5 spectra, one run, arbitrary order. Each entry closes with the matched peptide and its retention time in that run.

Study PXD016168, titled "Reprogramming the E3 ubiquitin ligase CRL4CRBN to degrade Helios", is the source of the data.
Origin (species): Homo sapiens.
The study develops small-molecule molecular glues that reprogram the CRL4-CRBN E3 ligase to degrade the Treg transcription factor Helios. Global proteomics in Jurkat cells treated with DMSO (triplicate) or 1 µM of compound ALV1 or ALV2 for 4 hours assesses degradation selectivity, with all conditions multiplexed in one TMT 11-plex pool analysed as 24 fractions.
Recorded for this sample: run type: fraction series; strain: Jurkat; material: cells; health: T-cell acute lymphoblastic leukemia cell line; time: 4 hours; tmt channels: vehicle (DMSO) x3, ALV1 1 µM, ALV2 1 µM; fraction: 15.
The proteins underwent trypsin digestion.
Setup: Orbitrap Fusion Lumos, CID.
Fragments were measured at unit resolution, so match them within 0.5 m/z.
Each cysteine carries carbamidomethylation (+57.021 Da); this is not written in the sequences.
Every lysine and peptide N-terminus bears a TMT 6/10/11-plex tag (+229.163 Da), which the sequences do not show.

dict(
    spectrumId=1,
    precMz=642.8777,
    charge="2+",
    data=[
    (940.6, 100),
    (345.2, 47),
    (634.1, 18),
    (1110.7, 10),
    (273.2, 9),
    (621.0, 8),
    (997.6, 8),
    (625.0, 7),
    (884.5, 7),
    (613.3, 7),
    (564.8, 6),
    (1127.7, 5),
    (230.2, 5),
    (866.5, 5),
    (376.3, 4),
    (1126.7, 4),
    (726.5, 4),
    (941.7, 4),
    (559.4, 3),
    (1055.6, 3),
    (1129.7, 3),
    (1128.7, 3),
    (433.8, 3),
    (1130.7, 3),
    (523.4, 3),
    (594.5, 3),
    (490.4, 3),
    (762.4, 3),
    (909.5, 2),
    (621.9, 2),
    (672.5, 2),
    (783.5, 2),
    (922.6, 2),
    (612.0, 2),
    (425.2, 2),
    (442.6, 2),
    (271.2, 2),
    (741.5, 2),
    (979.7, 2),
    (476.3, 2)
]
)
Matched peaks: y5 = 559.4, y6 +L = 672.5, y9 +PGN = 940.6, b1 +D = 345.2, b4 +PGN = 613.3, b5 +L = 726.5, b6 +G = 783.5, b7 +T = 884.5, b8 +I = 997.6, b9 +L = 1110.7, y2-NH3 = 271.2, y9-H2O = 922.6, b7-H2O = 866.5, b8-H2O = 979.7, prec-H2O^2 = 634.1, y9 M+1 = 941.7
Possible identities: {"DPGNLGTILR": "high, 99%"}
Eluted at 91.1 min

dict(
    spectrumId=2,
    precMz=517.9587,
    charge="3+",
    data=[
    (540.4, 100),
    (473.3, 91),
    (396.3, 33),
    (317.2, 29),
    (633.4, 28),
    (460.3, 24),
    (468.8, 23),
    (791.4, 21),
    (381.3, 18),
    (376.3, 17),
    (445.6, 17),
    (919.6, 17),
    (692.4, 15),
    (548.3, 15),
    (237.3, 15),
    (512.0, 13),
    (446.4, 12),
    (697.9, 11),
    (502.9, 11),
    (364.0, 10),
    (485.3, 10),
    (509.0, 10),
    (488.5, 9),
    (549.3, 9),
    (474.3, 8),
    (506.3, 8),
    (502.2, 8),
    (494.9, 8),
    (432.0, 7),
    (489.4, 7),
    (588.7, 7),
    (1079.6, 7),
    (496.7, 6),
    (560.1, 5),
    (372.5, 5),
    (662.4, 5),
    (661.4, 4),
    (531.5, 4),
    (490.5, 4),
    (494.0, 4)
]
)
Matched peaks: y1 +K = 376.3, y2 +P = 473.3, y2^2 = 237.3, y3 +C = 633.4, y3^2 = 317.2, y4^2 +Q = 381.3, y6^2 +DV = 488.5, b4 = 692.4, b5 +V = 791.4, b5^2 = 396.3, b6 +Q = 919.6, b6^2 = 460.3, b7 +C = 1079.6, b7^2 = 540.4, b8^2 +P = 588.7, b7-H2O^2 = 531.5, prec-H2O^3 = 512.0, y2 M+1 = 474.3
Possible identities: {"IAYDVQCPK": "high, 99%"}
Eluted at 69.1 min

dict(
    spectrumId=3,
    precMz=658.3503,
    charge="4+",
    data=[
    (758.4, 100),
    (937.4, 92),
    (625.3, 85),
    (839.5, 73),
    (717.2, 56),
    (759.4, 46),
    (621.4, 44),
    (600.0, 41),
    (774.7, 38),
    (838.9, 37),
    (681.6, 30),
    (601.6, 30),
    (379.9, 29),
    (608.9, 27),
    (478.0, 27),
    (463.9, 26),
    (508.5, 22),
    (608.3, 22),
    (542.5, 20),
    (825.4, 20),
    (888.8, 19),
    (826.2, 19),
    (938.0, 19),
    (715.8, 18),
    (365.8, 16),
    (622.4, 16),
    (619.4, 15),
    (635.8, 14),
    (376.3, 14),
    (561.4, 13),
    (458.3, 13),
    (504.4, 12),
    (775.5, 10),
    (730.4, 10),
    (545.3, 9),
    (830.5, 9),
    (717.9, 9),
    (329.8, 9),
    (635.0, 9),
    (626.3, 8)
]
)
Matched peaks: y1 +K = 376.3, y2 +Q = 504.4, y3 +G = 561.4, y4^2 +P = 329.8, y5^2 +K = 508.5, y6^2 +W = 601.6, y7^2 +C = 681.6, y8^2 +A = 717.2, y9^2 +D = 774.7, y10^2 +E = 838.9, y11^2 +V = 888.8, y12^2 +P = 937.4, y12^3 = 625.3, b2 +NN = 458.3, b3 +Y = 621.4, b4 +H = 758.4, b4^2 = 379.9, b6^2 +PV = 478.0, b7^2 +E = 542.5, b8^2 +D = 600.0, b10^2 +AC = 715.8, b3 M+1 = 622.4, b4 M+1 = 759.4
Possible identities: {"NNYHPVEDACWKPGQK": "high, 99%"}
Eluted at 54.6 min

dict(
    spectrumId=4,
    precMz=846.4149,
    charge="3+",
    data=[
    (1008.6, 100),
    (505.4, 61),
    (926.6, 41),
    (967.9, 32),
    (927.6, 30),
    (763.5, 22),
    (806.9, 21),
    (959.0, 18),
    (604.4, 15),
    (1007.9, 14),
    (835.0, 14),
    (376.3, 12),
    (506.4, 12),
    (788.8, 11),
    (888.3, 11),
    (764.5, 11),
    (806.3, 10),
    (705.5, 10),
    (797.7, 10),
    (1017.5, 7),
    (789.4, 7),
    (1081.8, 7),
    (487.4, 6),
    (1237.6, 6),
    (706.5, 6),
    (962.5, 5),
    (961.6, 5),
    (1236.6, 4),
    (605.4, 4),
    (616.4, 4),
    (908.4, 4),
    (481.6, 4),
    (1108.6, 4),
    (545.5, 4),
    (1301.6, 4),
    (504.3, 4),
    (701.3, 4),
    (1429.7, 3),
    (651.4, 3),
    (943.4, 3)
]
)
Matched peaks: y1 +K = 376.3, y2 +E = 505.4, y3 +V = 604.4, y4 +T = 705.5, y7 +DCQ = 1108.6, y8 +E = 1237.6, y11^2 +PNY = 806.3, y12^2 +Y = 888.3, y13^2 +F = 961.6, b3 +TDV = 545.5, b4 +A = 616.4, b5 +F = 763.5, b6 +Y = 926.6, b10 = 1429.7, b14^2 = 967.9, y2-H2O = 487.4, b15-H2O^2 = 1007.9, y2 M+1 = 506.4, y3 M+1 = 605.4, b5 M+1 = 764.5, b6 M+1 = 927.6
Possible identities: {"TDVAFYPNYEDCQTVEK": "high, 99%"}
Eluted at 118.1 min

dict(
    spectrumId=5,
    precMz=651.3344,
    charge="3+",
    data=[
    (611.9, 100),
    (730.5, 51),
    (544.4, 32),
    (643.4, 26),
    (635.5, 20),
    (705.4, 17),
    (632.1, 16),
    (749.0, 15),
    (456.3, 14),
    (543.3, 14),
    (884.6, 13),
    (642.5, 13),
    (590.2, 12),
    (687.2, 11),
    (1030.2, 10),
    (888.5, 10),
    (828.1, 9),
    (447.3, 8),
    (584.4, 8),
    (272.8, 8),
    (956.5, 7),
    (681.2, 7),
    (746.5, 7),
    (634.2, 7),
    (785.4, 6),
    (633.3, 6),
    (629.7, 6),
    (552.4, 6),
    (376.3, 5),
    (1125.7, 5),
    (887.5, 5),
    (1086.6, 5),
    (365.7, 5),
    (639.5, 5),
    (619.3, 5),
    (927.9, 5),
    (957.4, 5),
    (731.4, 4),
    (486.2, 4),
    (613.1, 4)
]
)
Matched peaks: y4 = 456.3, y5 +S = 543.3, y7 +EL = 785.4, y8^2 +W = 486.2, y10 +PG = 1125.7, y11^2 +P = 611.9, b2 +GC = 447.3, b3 +P = 544.4, b4 +V = 643.4, b5 +S = 730.5, b9^2 = 584.4, b12^2 +ELS = 749.0, y6-NH3 = 639.5, b5 M+1 = 731.4
Possible identities: {"GCPVSPPGWELSPSPR": "high, 99%"}
Eluted at 112.0 min